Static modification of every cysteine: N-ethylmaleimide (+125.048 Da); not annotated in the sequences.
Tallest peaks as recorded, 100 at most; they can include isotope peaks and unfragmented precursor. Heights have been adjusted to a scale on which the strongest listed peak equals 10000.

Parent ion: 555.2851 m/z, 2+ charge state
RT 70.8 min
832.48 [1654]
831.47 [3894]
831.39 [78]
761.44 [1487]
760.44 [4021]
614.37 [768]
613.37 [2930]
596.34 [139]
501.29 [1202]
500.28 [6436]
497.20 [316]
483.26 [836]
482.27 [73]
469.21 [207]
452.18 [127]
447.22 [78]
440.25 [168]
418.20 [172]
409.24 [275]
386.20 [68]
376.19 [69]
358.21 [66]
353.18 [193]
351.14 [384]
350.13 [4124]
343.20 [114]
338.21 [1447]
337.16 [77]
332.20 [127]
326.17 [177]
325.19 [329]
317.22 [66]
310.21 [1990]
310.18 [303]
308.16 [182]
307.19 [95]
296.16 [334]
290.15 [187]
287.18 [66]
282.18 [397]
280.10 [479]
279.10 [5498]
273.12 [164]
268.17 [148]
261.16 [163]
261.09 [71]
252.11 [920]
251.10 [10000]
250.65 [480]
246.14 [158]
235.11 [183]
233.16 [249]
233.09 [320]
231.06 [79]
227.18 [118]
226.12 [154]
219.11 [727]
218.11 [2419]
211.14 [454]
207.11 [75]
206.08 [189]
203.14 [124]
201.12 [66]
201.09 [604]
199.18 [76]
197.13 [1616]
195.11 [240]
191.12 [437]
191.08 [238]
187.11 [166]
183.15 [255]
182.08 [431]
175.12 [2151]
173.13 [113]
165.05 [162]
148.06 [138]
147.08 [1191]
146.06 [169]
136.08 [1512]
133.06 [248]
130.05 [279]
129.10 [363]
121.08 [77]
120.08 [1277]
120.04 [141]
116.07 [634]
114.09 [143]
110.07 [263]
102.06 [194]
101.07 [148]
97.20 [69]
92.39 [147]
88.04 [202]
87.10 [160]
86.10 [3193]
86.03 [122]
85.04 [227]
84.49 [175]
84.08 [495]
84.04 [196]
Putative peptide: DYAFLPIDR
Chance of being right: 99%
Modifications: none; Elemental formula: C52H76N12O15; Calculated mass: 1108.5553 Da; Explained intensity: 75%; Cleavages seen: 6 of 8; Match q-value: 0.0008; Protein match: Vitellogenin-2 (vit-2, P05690); Organism: Caenorhabditis elegans; Neutral mass: 1108.556 Da
Peak annotations: a2 at 251.10, y4 at 500.28, b2 at 279.10, b3 at 350.13, y6 at 760.44, y7 at 831.47, immonium L/I at 86.10, y5 at 613.37, y1 at 175.12, y7 13C at 832.48, immonium Y at 136.08, y6 13C at 761.44, immonium F at 120.08, y4 13C at 501.29, a2 13C at 252.11, y4-NH3 at 483.26, y5 13C at 614.37, AF internal at 219.11, y4++ at 250.65, b2 13C at 280.10, LP internal at 211.14, AF-CO internal at 191.12, b3 13C at 351.14, b4 at 497.20, LP-CO internal at 183.15, FL-CO internal at 233.16, a4 at 469.21, a1 at 88.04, y2 at 290.15, YA internal at 235.11, PID internal at 326.17, y2-NH3 at 273.12, FL internal at 261.16, immonium L/I 13C at 87.10, y5-NH3 at 596.34, AFL internal at 332.20, y5++ at 307.19, immonium F 13C at 121.08, YA-CO internal at 207.11, y4-H2O at 482.27, b2-H2O at 261.09, y3-NH3 at 386.20, FLP internal at 358.21

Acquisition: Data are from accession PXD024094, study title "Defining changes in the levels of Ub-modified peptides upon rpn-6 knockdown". Sample species: Caenorhabditis elegans. Study of how proteasome loss changes ubiquitinated peptides in young adult Caenorhabditis elegans. Day-5 adult worms were fed control vector RNAi or rpn-6 RNAi, and diGly-modified peptides were enriched and quantified label-free. Recorded for this sample: material: whole worms; genotype: wild type; time: day 5 of adulthood; extract: diGly (K-ε-GG) peptide enrichment; treatment: vector RNAi (control). Proteolysis was carried out with trypsin. Fragmentation by HCD; spectra measured on Q Exactive HF.